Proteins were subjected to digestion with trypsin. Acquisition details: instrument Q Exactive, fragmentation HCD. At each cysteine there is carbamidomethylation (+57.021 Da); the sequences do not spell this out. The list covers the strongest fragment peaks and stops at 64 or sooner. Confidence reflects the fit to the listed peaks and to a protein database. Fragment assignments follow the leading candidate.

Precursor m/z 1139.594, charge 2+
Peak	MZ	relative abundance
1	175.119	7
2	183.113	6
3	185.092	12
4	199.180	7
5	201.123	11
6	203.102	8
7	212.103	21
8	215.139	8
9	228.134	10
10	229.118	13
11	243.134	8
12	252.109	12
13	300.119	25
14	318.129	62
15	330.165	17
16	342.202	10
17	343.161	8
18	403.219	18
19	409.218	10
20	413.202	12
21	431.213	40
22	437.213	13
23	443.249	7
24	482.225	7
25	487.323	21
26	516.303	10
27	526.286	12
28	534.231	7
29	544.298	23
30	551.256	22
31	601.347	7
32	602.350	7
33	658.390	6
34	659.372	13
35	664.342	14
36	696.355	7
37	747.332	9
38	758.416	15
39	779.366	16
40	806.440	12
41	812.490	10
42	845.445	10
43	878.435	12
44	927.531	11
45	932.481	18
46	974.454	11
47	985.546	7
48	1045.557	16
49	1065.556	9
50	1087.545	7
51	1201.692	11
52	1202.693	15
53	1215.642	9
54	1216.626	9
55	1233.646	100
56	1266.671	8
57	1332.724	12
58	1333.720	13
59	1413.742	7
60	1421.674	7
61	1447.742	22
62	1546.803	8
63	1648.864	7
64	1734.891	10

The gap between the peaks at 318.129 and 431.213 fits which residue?
The spacing comes out at 113.084. That corresponds to leucine or isoleucine (L/I), residue mass 113.084.

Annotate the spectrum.
487.323 y4, 602.350 y5 +D, 659.372 y6 +G, 806.440 y7 +F, 1065.556 y10 +GTT, 1233.646 y12 +PA, 1332.724 y13 +V, 1447.742 y14 +D, 1546.803 y15 +V, 1734.891 y17 +ST, 203.102 b2 +TT, 318.129 b3 +D, 431.213 b4 +L, 544.298 b5 +L, 1215.642 y12-18, 1216.626 y12-17, 185.092 b2-18, 300.119 b3-18, 413.202 b4-18, 526.286 b5-18, 403.219 a4, 516.303 a5, 183.113 int LS-18, 201.123 int LS, 228.134 int NL, 229.118 int DL, 330.165 int TDL, 342.202 int DLL, 343.161 int DNL, 443.249 int TDLL, 1333.720 y13 M+1

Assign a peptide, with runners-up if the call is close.
TTDLLSTVDVPAGTTFGDNLLK
Posterior probability: 0.99
Other candidates: -

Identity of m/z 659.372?
What appears at m/z 659.372 is y6, namely the last 6 residues (GDNLLK), charge 1+.

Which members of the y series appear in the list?
y4, y5, y6, y7, y10, y12, y13, y14, y15 and y17.

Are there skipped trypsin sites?
Missed sites: 0.